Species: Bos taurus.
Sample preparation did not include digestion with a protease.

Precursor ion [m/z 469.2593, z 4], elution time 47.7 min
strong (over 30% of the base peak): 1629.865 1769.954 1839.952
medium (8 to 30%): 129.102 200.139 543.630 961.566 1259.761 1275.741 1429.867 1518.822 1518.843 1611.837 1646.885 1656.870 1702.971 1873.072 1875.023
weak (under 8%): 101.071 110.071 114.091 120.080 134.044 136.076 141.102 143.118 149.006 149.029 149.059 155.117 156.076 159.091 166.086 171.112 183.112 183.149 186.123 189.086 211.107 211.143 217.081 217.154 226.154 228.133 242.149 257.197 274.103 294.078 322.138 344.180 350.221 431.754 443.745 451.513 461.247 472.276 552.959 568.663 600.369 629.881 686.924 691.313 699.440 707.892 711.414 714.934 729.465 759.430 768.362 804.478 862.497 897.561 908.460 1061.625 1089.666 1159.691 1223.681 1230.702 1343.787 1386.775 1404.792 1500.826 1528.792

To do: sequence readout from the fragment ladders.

Charge 4+ and m/z 469.2593 put the neutral mass of the precursor at 1873.008 Da.

We read the y series from the C-terminus, starting from water plus a proton (19.018):
y1 134.044: +115.026 = D
y3 344.180: +210.136 = tentatively L/I + P, order unknown
y4 472.276: +128.096 = K
y5 600.369: +128.093 = K
y6 699.440: +99.071 = V
y7 862.497: +163.057 = Y
y8 961.566: +99.069 = V
y9 1089.666: +128.100 = K
y10 1275.741: +186.075 = W
y11 1404.792: +129.051 = E
y12 1518.822: +114.030 = N
y13 1646.885: +128.063 = Q
Remainder from the last y ion to MH+: 227.13 = tentatively A + R, or L/I + N, or Q + V, order unknown

Combined: (227.13 Da)QNEWKVYVKK(210.136 Da)D. These steps give only the mass of each gap.

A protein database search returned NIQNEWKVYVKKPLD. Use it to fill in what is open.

227.13 Da is NI, whose residues add up to 227.127.
210.136 Da is PL, whose residues add up to 210.137.
Peptide mass: 1873.010 Da (calculated).

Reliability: near certain, 99%
Assignments: 134.044 -> y1 +D, 344.180 -> y3 +PL, 472.276 -> y4 +K, 600.369 -> y5 +K, 699.440 -> y6 +V, 350.221 -> y6 2+, 862.497 -> y7 +Y, 431.754 -> y7 2+, 961.566 -> y8 +V, 1089.666 -> y9 +K, 1275.741 -> y10 +W, 1404.792 -> y11 +E, 1518.822 -> y12 +N, 1646.885 -> y13 +Q, 228.133 -> b2 +NI, 1386.775 -> y11-H2O, 1500.826 -> y12-H2O, 1629.865 -> y13-NH3, 211.107 -> b2-NH3, 200.139 -> a2, 183.149 -> internal-PL-CO, 211.143 -> internal-PL, 226.154 -> internal-KP, 242.149 -> internal-IQ, 257.197 -> internal-KK, 101.071 -> imm(Q), 136.076 -> imm(Y), 159.091 -> imm(W)